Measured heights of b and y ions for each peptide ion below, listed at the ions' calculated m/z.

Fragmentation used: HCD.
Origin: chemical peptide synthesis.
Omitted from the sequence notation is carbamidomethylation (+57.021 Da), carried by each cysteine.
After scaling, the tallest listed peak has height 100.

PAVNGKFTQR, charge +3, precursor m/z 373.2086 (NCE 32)
169.097	31 = b2+
175.119	25 = y1+
268.166	7 = b3+
276.150	3 = y4++
303.178	13 = y2+
340.198	5 = y5++
368.709	9 = y6++
382.208	6 = b4+
404.225	57 = y3+
425.730	23 = y7++
439.230	3 = b5+
472.253	3 = b9++
475.264	9 = y8++
510.783	16 = y9++
551.294	100 = y4+
567.325	2 = b6+
679.389	10 = y5+
736.410	32 = y6+
850.453	47 = y7+

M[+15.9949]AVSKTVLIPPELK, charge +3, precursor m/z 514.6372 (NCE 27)
147.113	5 = y1+
219.080	5 = b2+
260.197	6 = y2+
292.176	25 = y5++
317.665	1 = b6++
318.148	5 = b3+
348.718	1 = y6++
367.199	3 = b7++
405.180	1 = b4+
423.741	11 = b8++
480.283	4 = b9++
486.292	10 = y4+
533.275	2 = b5+
569.366	1 = y10++
583.345	100 = y5+
612.882	3 = y11++
634.323	5 = b6+
641.857	1 = b12++
662.416	4 = y12++
696.429	13 = y6+
697.935	4 = y13++
733.391	10 = b7+
809.513	8 = y7+
846.475	24 = b8+
908.582	1 = y8+
959.559	4 = b9+
1009.629	1 = y9+

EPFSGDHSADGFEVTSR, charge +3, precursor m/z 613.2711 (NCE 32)
175.119	24 = y1+
182.103	4 = y3++
227.103	7 = b2+
231.637	3 = y4++
262.151	21 = y2+
296.158	2 = y5++
363.199	78 = y3+
462.267	100 = y4+
591.310	92 = y5+
603.281	15 = y11++
660.794	4 = y12++
689.305	13 = y13++
732.821	39 = y14++
738.378	13 = y6+
795.400	29 = y7+
806.355	29 = y15++
854.882	2 = y16++
910.427	22 = y8+
981.464	16 = y9+
1068.496	21 = y10+

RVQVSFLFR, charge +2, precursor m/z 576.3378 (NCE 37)
175.119	100 = y1+
256.177	4 = b2+
285.672	4 = b5++
322.187	9 = y2+
384.235	6 = b3+
415.748	1 = b7++
435.271	5 = y3+
483.304	7 = b4+
570.336	21 = b5+
582.340	7 = y4+
669.372	20 = y5+
717.404	52 = b6+
768.440	18 = y6+
830.488	46 = b7+
896.499	34 = y7+
977.557	18 = b8+
995.567	32 = y8+

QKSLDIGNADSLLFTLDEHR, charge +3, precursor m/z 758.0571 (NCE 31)
175.119	18 = y1+
257.161	5 = b2+
312.178	22 = y2+
335.169	4 = y5++
344.193	7 = b3+
385.693	7 = y6++
441.220	23 = y3+
459.227	16 = y7++
515.769	10 = y8++
521.762	5 = b10++
556.247	39 = y4+
565.278	11 = b11++
572.304	7 = b5+
572.311	7 = y9++
621.820	5 = b12++
669.331	40 = y5+
770.379	77 = y6+
794.392	10 = y14++
850.934	4 = y15++
856.452	4 = b8+
908.447	5 = y16++
917.448	100 = y7+
1008.505	9 = y18++
1030.532	43 = y8+
1042.516	5 = b10+
1129.548	9 = b11+
1143.616	9 = y9+
1230.648	6 = y10+
1242.632	5 = b12+
1345.675	7 = y11+

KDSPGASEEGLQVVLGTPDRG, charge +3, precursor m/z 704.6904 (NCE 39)
222.614	6 = y4++
232.140	46 = y2+
244.129	7 = b2+
331.161	9 = b3+
444.220	29 = y4+
485.235	6 = b5+
545.268	9 = y5+
556.273	16 = b6+
600.281	6 = b12++
602.289	100 = y6+
643.305	7 = b7+
715.373	59 = y7+
772.347	7 = b8+
814.442	36 = y8+
913.510	10 = y9+
958.411	34 = b10+
1071.495	18 = b11+
1199.554	10 = b12+